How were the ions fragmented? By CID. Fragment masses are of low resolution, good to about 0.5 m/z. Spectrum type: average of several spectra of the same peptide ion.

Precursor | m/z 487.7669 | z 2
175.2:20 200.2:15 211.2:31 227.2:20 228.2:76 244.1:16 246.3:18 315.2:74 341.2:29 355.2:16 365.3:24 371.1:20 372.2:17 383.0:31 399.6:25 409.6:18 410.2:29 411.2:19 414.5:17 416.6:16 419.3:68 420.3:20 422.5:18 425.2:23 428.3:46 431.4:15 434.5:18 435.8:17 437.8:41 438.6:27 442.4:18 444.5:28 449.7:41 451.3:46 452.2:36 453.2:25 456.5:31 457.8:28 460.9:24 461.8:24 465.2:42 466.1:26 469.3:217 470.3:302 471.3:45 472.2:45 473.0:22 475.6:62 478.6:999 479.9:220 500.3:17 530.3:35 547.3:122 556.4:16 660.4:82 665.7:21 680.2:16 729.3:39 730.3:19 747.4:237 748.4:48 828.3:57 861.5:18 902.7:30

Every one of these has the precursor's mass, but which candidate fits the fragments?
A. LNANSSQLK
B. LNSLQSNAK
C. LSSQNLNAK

B, namely LNSLQSNAK. For the b and y ions, the match counts are 7 for A, 11 for B and 5 for C.

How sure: 99%
Peaks accounted for: {"b2-NH3": 211.2, "b2": 228.2, "b4-H2O": 410.2, "y4": 419.3, "y4 iso1": 420.3, "b4": 428.3, "precursor-H2O++": 478.6, "y5-NH3": 530.3, "y5": 547.3, "y6": 660.4, "y7": 747.4, "y7 iso1": 748.4}